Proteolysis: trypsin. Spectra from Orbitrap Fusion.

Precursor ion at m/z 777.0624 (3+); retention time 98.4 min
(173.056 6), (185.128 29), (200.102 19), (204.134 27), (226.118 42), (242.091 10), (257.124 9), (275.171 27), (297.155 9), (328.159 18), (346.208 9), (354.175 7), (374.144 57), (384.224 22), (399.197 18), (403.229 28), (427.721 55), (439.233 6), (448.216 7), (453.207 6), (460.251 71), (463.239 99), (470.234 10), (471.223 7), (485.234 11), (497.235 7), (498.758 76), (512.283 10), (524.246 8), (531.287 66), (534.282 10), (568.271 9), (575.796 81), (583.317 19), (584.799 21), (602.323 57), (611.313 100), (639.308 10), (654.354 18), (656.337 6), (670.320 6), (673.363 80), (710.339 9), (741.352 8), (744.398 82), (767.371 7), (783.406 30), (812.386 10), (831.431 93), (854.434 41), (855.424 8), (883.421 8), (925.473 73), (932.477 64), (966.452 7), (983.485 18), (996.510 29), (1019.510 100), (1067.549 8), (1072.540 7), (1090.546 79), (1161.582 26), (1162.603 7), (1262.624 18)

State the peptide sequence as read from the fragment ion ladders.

The 3+ precursor at m/z 777.0624 corresponds to a neutral mass of 2328.165 Da.

The y ions, taken from the C-terminus, build up from water plus a proton (19.018):
y2 204.134: +185.116 = a gap, perhaps G + K
y3 275.171: +71.037 = A
y4 346.208: +71.037 = A
y5 403.229: +57.021 = G
y6 460.251: +57.022 = G
y7 531.287: +71.036 = A
y8 602.323: +71.036 = A
y9 673.363: +71.040 = A
y10 744.398: +71.035 = A
y11 831.431: +87.033 = S
y12 932.477: +101.046 = T
y13 1019.510: +87.033 = S
y14 1090.546: +71.036 = A
y15 1161.582: +71.036 = A
y16 1262.624: +101.042 = T
Between the last y ion and the whole peptide (MH+): 1066.55 = a stretch that the mass alone does not identify

Start at 1.007 (a proton) and follow the b series from the N-terminus:
b2 185.128: +184.121 = a gap, perhaps A + L/I
b4 384.224: +199.096 = a gap, perhaps A + Q
b5 512.283: +128.059 = Q
b6 583.317: +71.034 = A
b7 654.354: +71.037 = A
b9 854.434: +200.080 = a gap, perhaps A + E
b10 925.473: +71.039 = A
b11 996.510: +71.037 = A
b12 1067.549: +71.039 = A

These singly charged ions give only part of the sequence: <gap 184.121><gap 199.096>QAA<gap 200.080>AAATAASTSAAAAGGAA<gap 185.116>.

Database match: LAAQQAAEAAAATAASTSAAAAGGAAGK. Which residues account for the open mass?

The gap of 184.121 is LA, calculated 184.121.
The gap of 199.096 is AQ, calculated 199.096.
The gap of 200.080 is EA, calculated 200.080.
The gap of 185.116 is GK, calculated 185.116.
Peptide mass: 2328.167 Da (calculated).

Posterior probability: 0.99
Explained peaks:
y2 +GK 204.134
y3 +A 275.171
y4 +A 346.208
y5 +G 403.229
y6 +G 460.251
y7 +A 531.287
y8 +A 602.323
y9 +A 673.363
y10 +A 744.398
y11 +S 831.431
y12 +T 932.477
y13 +S 1019.510
y14 +A 1090.546
y15 +A 1161.582
y16 +T 1262.624
b2 +LA 185.128
b4 +AQ 384.224
b5 +Q 512.283
b6 +A 583.317
b7 +A 654.354
b9 +EA 854.434
b10 +A 925.473
b11 +A 996.510
b12 +A 1067.549
y9-NH3 656.337
y14-H2O 1072.540
int(AQ) 200.102
int(QQ) 257.124
int(AQQ) 328.159
int(AAQQ) 399.197